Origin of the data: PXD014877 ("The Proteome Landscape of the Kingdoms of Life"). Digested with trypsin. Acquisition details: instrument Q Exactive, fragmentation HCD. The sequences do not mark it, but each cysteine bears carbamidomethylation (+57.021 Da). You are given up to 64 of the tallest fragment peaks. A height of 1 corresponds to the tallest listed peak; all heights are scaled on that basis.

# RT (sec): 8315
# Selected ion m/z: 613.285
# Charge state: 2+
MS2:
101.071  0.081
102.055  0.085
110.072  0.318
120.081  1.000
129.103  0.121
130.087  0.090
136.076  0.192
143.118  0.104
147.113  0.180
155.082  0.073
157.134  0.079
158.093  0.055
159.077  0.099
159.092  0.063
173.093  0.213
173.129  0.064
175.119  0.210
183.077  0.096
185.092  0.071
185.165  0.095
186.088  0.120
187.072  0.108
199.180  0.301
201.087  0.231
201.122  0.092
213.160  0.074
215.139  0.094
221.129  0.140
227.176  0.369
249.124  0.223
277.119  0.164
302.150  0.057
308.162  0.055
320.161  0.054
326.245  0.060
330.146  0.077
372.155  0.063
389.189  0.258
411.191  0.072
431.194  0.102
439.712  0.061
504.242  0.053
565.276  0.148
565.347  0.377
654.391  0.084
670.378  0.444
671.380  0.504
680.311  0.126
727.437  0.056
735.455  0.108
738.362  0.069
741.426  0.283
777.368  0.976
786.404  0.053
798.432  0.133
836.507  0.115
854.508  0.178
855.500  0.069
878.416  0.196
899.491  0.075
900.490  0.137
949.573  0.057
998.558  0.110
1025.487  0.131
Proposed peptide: EAFTPDGWFR (prob. 99%)
Modified residues: none
Molecular formula: C58H76N14O16
Share of listed intensity explained: 38%
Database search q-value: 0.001
Protein's organism: Gallus gallus
Precursor neutral mass: 1224.555 Da
Fragment annotation: a1 at 102.06, immonium F at 120.08, y1-NH3 at 158.09, immonium W at 159.09, a2 at 173.09, y1 at 175.12, b2-H2O at 183.08, b2 at 201.09, a3 at 320.16, b3-H2O at 330.15, y6(2+) at 389.19, b4-H2O at 431.19, y7(2+) at 439.71, y8-H2O(2+) at 504.24, y5 at 680.31, y6 at 777.37, y7 at 878.42, y8 at 1025.49